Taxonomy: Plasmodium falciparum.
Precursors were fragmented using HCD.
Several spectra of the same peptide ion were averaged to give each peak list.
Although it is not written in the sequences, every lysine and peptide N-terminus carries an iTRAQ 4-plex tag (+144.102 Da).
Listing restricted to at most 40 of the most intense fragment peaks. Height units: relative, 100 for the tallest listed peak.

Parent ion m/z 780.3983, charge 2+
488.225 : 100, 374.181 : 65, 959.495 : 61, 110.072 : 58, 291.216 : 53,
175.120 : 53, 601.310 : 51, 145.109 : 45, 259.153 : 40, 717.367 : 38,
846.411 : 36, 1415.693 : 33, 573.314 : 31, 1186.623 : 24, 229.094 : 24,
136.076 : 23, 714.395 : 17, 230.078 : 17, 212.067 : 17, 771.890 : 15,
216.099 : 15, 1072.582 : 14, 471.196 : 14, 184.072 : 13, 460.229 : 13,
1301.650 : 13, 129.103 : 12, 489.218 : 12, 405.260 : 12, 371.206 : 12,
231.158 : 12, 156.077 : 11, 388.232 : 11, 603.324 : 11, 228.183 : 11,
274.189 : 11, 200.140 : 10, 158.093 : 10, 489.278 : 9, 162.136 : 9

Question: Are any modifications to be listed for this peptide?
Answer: No reportable modification.

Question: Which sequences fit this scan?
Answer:
#1 NDNILENNTNVR: 0.99

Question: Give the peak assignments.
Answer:
mz,ion
145.109,tag ion
158.093,y1-NH3
175.120,y1
216.099,int. NT
229.094,int. NN
230.078,int. DN
231.158,a1
259.153,b1
274.189,y2
371.206,y3-NH3
374.181,b2
388.232,y3
460.229,a3
471.196,b3-NH3
488.225,b3
489.278,y4
573.314,a4
601.310,b4
603.324,y5
714.395,b5
717.367,y6
771.890,parent-NH3++
846.411,y7
959.495,y8
1072.582,y9
1186.623,y10
1301.650,y11

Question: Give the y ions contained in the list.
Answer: y1, y2, y3, y4, y5, y6, y7, y8, y9, y10 and y11.

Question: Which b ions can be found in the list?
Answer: b1, b2, b3, b4 and b5.

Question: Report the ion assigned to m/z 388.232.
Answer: m/z 388.232, ion y3, the last 3 residues (NVR), charge 1+.